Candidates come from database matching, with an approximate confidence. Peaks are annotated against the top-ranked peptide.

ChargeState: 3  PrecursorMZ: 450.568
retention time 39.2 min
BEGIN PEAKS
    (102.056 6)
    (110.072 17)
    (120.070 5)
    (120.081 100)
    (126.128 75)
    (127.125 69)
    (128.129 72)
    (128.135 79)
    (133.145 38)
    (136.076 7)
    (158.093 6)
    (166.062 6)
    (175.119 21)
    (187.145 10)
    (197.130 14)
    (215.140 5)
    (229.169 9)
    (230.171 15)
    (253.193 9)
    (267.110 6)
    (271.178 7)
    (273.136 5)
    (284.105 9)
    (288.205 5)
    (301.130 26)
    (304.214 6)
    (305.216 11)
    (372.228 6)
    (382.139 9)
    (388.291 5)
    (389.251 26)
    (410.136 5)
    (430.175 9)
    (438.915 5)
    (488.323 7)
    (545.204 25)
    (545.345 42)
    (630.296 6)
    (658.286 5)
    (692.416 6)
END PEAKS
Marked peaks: 175.12 y1, 288.21 y2, 389.25 y3, 488.32 y4, 545.35 y5, 692.42 y6, 301.13 b2, 430.18 b3, 545.20 b4, 658.29 b5, 158.09 y1-NH3, 271.18 y2-NH3, 372.23 y3-NH3, 273.14 a2, 630.30 a5, 187.15 TL-CO internal, 197.13 TL-H2O internal, 215.14 TL internal, 267.11 HE internal, 382.14 HED internal, 102.06 immonium E, 110.07 immonium H, 120.08 immonium F, 136.08 immonium Y
Putative IDs:
1. YHEDIFGVTLR	near certain
PTMs: none; Chemical formula: C62H92N16O18; Monoisotopic mass: 1348.6776 Da; Backbone bonds with an ion: 9 of 10; Protein's organism: Mus musculus; Measured neutral mass: 1348.682 Da

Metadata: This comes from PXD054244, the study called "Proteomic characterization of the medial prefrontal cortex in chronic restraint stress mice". Sample species: Mus musculus. Sample conditions: material: medial prefrontal cortex. The sample was digested using trypsin. Source instrument: Orbitrap Fusion Lumos.